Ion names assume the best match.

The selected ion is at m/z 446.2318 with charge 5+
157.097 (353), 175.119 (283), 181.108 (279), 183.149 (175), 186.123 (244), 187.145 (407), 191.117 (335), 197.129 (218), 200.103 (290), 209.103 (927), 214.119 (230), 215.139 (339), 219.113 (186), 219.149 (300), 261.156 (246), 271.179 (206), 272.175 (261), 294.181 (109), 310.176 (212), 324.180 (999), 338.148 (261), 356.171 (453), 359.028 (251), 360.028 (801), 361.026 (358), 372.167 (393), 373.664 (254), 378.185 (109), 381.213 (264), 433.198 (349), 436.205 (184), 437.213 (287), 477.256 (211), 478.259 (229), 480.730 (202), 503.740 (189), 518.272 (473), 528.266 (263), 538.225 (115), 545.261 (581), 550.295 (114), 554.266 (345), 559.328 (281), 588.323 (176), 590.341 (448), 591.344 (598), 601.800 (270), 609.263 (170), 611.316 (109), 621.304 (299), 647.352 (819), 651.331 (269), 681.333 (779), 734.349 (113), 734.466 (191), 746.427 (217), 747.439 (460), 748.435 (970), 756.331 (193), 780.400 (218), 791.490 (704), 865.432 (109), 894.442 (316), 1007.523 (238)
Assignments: 191.117 = a2, 219.113 = b2, 310.176 = y2, 356.171 = b3, 372.167 = int YHA, 381.213 = y3, 437.213 = int AHID, 503.740 = b9(2+), 518.272 = y4, 545.261 = b10-H2O(2+), 554.266 = b10(2+), 601.800 = b11-H2O(2+), 681.333 = y5, 756.331 = b7, 780.400 = y6, 894.442 = y7, 1007.523 = y8
Shortlist:
1. FAHIDGDHLTLLNVYHAYK	0.99
Molecular formula: C104H151N27O28 | Theoretical neutral mass: 2226.1222 Da | Precursor mass error: +0.2 ppm | Intensity explained: 27% | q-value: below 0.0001 | Order not shown by the fragments: F1-A2, I4-D7, H8-L9, Y18-K19

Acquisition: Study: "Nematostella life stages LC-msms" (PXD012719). Sample: Nematostella vectensis. Protease for the digest: trypsin. Fragmentation: HCD; instrument: Q Exactive.